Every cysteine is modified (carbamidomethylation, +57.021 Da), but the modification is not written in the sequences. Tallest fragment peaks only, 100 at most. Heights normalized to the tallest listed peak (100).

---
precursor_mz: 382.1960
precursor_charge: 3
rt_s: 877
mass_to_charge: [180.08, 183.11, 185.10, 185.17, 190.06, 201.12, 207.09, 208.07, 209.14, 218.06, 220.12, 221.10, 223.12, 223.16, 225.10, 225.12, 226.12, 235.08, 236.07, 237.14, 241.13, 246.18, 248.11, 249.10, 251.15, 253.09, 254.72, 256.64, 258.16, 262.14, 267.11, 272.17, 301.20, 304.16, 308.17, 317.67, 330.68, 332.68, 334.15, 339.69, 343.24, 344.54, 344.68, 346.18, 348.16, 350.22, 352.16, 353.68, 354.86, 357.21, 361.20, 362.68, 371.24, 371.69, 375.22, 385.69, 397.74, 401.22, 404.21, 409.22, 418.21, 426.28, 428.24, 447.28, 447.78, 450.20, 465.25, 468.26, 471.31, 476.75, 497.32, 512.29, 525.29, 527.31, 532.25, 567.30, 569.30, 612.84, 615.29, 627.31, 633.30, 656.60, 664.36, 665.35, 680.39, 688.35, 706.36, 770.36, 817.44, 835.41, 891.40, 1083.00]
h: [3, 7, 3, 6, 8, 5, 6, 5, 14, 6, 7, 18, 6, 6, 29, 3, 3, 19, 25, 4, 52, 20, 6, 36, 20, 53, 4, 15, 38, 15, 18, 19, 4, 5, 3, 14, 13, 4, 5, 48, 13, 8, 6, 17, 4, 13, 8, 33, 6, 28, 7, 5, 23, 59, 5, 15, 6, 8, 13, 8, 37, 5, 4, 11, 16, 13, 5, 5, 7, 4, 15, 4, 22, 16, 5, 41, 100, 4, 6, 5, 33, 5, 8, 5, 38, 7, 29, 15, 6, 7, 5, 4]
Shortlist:
* TRLM(ox)DHEVK: 99%
Formula: C47H81N15O16S | Calculated mass: 1143.5706 Da | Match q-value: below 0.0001 | Protein: Uncharacterized protein (LMXM_29_3680, E9B1E2) | Observed mass: 1143.566 Da | Order not shown by the fragments: T1-R2, V8-K9
Fragment annotation:
241.13: b2-NH3
246.18: y2
256.64: y4 2+
258.16: b2
343.24: a3
357.21: y3-H2O
371.24: b3
375.22: y3
385.69: b6 2+
450.20: b7 2+
512.29: y4
532.25: RLM(ox)D internal
569.30: b5-CH4SO
615.29: b5-H2O
627.31: y5
633.30: b5
706.36: b6-CH4SO
770.36: b6

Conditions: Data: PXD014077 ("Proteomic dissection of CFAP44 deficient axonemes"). Species sampled: Leishmania mexicana MHOM/GT/2001/U1103. The sample: strain: MHOM/GT/2001/U1103 Cas9 T7; material: flagellar skeletons (axonemes) of promastigotes; genotype: parental (Cas9 T7); extract: detergent- and salt-insoluble flagellar skeleton fraction. Protease for the digest: trypsin. MS instrument: Q Exactive | fragmentation: HCD.